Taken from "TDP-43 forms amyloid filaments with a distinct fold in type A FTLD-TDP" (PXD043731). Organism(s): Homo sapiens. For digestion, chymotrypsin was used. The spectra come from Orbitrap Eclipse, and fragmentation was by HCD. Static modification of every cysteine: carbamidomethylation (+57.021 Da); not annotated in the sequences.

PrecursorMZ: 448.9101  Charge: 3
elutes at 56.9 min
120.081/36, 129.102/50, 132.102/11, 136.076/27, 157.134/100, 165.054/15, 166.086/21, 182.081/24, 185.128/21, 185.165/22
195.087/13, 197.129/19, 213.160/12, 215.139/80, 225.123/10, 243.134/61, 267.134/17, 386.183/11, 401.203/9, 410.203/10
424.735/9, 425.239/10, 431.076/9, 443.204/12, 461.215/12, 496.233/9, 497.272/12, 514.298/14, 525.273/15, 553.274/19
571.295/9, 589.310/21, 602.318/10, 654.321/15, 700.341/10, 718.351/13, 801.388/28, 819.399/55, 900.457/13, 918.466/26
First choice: ALELVTEKGHTF
Assignment confidence: high
Modifications: none; Elemental formula: C61H97N15O19; Calculated mass: 1343.7085 Da; Matched intensity: 69%; Bonds covered: 8 of 11; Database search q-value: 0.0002; Species: Homo sapiens; Order taken from the database: A1-L2, E3-L4, G9-H10
Annotated peaks: 166.086 y1 | 267.134 y2 | 461.215 y4 | 589.310 y5 | 718.351 y6 | 819.399 y7 | 410.203 y7^2 | 918.466 y8 | 185.128 b2 | 386.183 y3-18 | 443.204 y4-18 | 571.295 y5-18 | 700.341 y6-18 | 801.388 y7-18 | 900.457 y8-18 | 157.134 a2 | 185.165 internal LV-28 | 195.087 internal GH | 213.160 internal LV | 215.139 internal LE-28 | 225.123 internal LE-18 | 243.134 internal LE | 120.081 immonium F